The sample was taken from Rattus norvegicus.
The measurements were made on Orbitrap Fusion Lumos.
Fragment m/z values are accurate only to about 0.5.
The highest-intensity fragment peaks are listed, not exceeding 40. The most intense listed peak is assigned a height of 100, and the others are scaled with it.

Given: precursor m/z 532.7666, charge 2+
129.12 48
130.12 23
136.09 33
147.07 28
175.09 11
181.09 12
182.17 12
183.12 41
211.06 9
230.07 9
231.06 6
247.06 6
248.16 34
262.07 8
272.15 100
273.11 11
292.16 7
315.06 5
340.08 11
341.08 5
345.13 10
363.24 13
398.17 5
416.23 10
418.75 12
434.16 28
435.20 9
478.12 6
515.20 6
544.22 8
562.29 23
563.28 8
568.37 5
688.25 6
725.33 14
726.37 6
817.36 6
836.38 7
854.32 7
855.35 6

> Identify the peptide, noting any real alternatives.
{"(-nh3)-QVEYKGETK": "99%"}

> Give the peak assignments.
y1 (147.07), y2 (248.16), y4 (434.16), y5 (562.29), y6 (725.33), y6^2 (363.24), y7 (854.32), b2 (211.06), b3 (340.08), b6 (688.25), b7 (817.36), y1-18 (129.12), y2-18 (230.07), y4-18 (416.23), y5-18 (544.22), y7-18 (836.38), y7-18^2 (418.75), a2 (183.12), imm(Y) (136.09), y4 M+1 (435.20), y5 M+1 (563.28), y6 M+1 (726.37)